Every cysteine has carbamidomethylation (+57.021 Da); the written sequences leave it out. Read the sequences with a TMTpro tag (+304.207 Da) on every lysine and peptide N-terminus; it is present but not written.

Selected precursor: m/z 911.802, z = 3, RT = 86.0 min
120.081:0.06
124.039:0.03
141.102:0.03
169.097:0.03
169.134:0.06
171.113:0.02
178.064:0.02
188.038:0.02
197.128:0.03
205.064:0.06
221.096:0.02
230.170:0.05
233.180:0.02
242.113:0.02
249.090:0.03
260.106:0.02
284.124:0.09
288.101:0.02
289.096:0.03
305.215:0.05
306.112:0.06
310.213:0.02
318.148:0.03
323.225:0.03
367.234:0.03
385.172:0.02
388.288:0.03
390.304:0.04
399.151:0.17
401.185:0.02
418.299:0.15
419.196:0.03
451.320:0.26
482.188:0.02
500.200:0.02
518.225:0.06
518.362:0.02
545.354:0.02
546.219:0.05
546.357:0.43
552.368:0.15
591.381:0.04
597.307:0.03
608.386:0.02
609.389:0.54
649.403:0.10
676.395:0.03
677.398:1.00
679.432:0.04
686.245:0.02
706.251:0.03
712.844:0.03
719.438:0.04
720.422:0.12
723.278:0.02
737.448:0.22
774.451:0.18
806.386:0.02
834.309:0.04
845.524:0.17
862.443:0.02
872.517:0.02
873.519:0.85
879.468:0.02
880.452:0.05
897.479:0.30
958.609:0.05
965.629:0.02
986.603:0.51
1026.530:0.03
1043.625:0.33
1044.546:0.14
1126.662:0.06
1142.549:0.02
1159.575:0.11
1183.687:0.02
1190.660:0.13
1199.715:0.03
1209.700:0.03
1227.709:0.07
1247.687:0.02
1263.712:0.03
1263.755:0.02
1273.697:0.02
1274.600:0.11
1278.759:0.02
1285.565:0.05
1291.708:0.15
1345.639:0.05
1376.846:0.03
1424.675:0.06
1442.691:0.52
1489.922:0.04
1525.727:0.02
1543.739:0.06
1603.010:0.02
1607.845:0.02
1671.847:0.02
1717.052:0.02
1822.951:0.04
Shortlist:
1. LQMPVLGM[+15.9949]TPADDFCQGTK | high
Modifications: oxidation on M8; Matched intensity: 89%; Cleavages seen: 18 of 18; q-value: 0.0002; Source protein: Dihydropyrimidinase-related protein 4 (Dpysl4, Q62951); Protein positions: 68-86; Species: Rattus norvegicus
Peaks accounted for: {"imm. F": 120.081, "PA-CO internal": 141.102, "PA internal": 169.097, "PV-CO internal": 169.134, "LG internal": 171.113, "PV internal": 197.128, "GM[+15.9949] internal": 205.064, "M[+15.9949]T-CO internal": 221.096, "M[+15.9949]T internal": 249.090, "QM internal": 260.106, "PAD internal": 284.124, "GM[+15.9949]T-H2O internal": 288.101, "CQ internal": 289.096, "whole tag": 305.215, "GM[+15.9949]T internal": 306.112, "PVL internal": 310.213, "LGM[+15.9949] internal": 318.148, "PVLG internal": 367.234, "TPAD internal": 385.172, "a1": 390.304, "PADD internal": 399.151, "b1": 418.299, "LGM[+15.9949]T internal": 419.196, "y1": 451.320, "a2": 518.362, "PADDF internal": 546.219, "b2": 546.357, "y2": 552.368, "y3-H2O": 591.381, "y3": 609.389, "a3": 649.403, "b3": 677.398, "PADDFC internal": 706.251, "y10-H2O++": 712.844, "y4-H2O": 719.438, "y4-NH3": 720.422, "y4": 737.448, "b4": 774.451, "a5": 845.524, "b5": 873.519, "y5-H2O": 879.468, "y5-NH3": 880.452, "y5": 897.479, "a6": 958.609, "b6": 986.603, "y6-H2O": 1026.530, "b7": 1043.625, "y6": 1044.546, "b8-CH4SO": 1126.662, "y7-NH3": 1142.549, "y7": 1159.575, "b8": 1190.660, "b9-CH4SO": 1227.709, "a9": 1263.712, "b9-H2O": 1273.697, "y8": 1274.600, "b9": 1291.708, "y9": 1345.639, "y10-H2O": 1424.675, "y10": 1442.691, "y11-H2O": 1525.727, "y11": 1543.739, "b13-H2O": 1671.847}

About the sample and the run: The sample was obtained from Rattus norvegicus. The sample: material: hippocampus; time: aged (70 weeks old at start); tmt mix: ethanol gavage and water gavage rats; fraction: 9. Peptides were produced with trypsin as the protease. Which instrument? Q Exactive HF.